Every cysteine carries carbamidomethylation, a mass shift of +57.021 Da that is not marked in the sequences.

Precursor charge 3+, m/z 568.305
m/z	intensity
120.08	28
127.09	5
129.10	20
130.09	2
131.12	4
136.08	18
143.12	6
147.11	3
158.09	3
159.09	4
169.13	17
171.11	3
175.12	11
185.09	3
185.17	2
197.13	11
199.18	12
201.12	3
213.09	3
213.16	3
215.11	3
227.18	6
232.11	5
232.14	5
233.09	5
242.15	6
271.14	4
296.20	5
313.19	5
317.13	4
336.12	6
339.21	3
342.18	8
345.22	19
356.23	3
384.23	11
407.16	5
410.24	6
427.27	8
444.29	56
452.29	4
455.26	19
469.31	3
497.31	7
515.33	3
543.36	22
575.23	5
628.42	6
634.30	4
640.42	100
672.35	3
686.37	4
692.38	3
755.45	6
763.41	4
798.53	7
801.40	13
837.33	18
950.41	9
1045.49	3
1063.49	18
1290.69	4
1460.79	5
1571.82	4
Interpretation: ILKSEDDFDPVVIGR
Confidence: near certain
Mods: none
Chemical formula: C76H123N19O25
Calculated monoisotopic mass: 1701.8938 Da
Bond coverage: 10 of 14
Precursor neutral mass: 1701.893 Da
Stretches of unproven order: K3-D6
Fragment matches:
640.42,y6+
444.29,y4+
120.08,F immonium
543.36,y5+
345.22,y3+
1063.49,b9+
169.13,b3-H2O++
801.40,b7+
199.18,a2+
175.12,y1+
197.13,internal PV
427.27,y4-NH3+
755.45,y7+
143.12,internal IG-CO
227.18,b2+
232.14,y2+
296.20,internal PVV
686.37,b6+
1571.82,y14-H2O+
215.11,y2-NH3+
171.11,internal IG
158.09,y1-NH3+
1045.49,b9-H2O+
185.09,internal DP-CO
213.16,internal VI
213.09,internal DP
185.17,internal VI-CO

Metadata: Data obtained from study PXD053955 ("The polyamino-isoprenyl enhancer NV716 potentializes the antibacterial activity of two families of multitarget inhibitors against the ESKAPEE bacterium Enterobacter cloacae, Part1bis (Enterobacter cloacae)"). Biological source: Enterobacter cloacae. Experimental condition: strain: ATCC 23355; material: cell lysate; extract: streptavidin enrichment of click-labelled proteins. Digestion: trypsin. Spectrometer: Q Exactive Plus. Multiply charged fragments may be listed at their singly charged m/z, since the data were charge-deconvoluted.